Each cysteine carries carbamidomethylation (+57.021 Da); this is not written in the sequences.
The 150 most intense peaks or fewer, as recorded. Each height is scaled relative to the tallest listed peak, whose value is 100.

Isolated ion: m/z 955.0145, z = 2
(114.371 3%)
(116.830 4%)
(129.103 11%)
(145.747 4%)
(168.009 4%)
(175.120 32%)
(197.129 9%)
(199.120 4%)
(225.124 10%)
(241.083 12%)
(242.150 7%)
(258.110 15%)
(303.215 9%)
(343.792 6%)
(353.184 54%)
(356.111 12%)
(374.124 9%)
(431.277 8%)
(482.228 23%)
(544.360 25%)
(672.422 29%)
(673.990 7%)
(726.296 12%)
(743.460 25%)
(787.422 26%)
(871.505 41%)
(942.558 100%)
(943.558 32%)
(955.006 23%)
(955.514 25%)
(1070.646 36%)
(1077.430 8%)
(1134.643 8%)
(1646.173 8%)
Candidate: (-17.03)-QLQEEDLKAQAQLQKR, confident
Modified residues: cyclisation to pyroglutamate on the N-terminus; Elemental formula: C81H137N25O28; Mass error: +4.2 ppm; Bond coverage: 13 of 15
Peaks accounted for:
175.120 → y1+
197.129 → a2+
225.124 → b2+
242.150 → internal-LQ
258.110 → internal-QE
303.215 → y2+
353.184 → b3+
356.111 → internal-EED-H2O
374.124 → internal-EED
431.277 → y3+
482.228 → b4+
544.360 → y4+
672.422 → y5+
726.296 → b6+
743.460 → y6+
871.505 → y7+
942.558 → y8+
943.558 → y8+ 13C
1070.646 → y9+

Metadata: Derived from Homo sapiens. Digestion of the proteins employed trypsin. The technique used to fragment the peptides was HCD.